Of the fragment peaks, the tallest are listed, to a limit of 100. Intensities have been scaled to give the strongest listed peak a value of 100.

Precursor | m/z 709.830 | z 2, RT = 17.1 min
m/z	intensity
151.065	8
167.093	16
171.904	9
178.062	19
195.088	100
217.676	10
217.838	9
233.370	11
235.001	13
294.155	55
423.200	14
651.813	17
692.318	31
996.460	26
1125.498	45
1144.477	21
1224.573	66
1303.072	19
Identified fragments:
a2 167.09
b2 195.09
b3 294.16
b4 423.20
y9 996.46
y10 1125.50
b11 1144.48
y11 1224.57
Top candidate: GHVEFASSEEAQK 0.90
Elemental formula: C60H91N17O23 | Calculated mass: 1417.6474 Da | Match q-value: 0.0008 | Observed mass: 1417.645 Da | Order taken from the database: G1-H2, F5-A11, Q12-K13

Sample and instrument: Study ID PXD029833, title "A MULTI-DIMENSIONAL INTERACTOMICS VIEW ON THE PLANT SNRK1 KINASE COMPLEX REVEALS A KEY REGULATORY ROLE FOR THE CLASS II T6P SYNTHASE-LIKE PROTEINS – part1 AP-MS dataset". In terms of species, the sample is from Arabidopsis thaliana. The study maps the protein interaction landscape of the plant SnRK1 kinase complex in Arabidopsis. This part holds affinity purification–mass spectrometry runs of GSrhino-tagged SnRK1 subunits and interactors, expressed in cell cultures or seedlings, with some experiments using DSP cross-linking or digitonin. The sample was digested using trypsin.